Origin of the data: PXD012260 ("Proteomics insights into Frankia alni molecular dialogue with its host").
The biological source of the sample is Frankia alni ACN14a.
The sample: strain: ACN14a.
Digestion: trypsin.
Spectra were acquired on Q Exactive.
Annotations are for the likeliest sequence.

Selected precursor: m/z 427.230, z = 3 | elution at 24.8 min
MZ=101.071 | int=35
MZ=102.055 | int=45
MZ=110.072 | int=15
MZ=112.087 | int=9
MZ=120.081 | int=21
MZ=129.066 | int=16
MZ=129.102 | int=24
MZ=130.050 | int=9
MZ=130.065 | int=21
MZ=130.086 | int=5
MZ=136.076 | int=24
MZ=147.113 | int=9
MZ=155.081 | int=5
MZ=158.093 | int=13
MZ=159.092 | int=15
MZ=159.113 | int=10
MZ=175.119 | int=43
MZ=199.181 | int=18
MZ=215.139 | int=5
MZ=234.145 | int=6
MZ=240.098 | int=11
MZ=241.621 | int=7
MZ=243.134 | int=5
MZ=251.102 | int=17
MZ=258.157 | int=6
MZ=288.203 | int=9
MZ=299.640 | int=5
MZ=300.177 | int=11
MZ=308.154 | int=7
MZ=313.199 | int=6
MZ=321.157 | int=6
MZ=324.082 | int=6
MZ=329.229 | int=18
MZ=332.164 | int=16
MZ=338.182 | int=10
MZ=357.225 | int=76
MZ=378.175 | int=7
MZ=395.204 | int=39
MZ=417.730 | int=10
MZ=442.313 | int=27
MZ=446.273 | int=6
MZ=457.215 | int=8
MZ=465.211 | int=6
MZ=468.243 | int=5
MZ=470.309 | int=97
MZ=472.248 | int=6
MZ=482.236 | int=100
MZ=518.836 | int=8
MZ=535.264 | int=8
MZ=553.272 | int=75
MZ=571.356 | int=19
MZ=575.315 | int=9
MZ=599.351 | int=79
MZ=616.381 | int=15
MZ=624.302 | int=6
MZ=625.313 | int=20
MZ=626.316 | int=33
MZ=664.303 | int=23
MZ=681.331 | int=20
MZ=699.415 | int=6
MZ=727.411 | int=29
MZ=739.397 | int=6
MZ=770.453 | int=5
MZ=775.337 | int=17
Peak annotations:
- y1 +R, 175.119
- y2 +Y, 338.182
- y3 +G, 395.204
- y4 +S, 482.236
- y4++, 241.621
- y5 +A, 553.272
- y6 +Q, 681.331
- b2 +RT, 258.157
- b3 +V, 357.225
- b4 +L, 470.309
- b5 +E, 599.351
- b5++, 300.177
- b6 +Q, 727.411
- y1-NH3, 158.093
- y2-NH3, 321.157
- y3-NH3, 378.175
- y4-NH3, 465.211
- y5-H2O, 535.264
- y6-NH3, 664.303
- y6-H2O++, 332.164
- a3, 329.229
- a4, 442.313
- a5, 571.356
- a6, 699.415
- internal-LE-CO, 215.139
- internal-LE, 243.134
- Q immonium, 101.071
- E immonium, 102.055
- R-NH3 immonium, 112.087
- Y immonium, 136.076
Candidates, best first:
#1 RTVLEQASGYR 0.99
Mods: none
Molecular formula: C54H90N18O18
Share of listed intensity explained: 69%
Bond coverage: 9 of 10
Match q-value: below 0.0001
From protein: Large ribosomal subunit protein bL20 (rplT, Q0RFA0)
Residues: 15-25
Organism: Frankia alni
Residues whose order the peaks leave open: R1-T2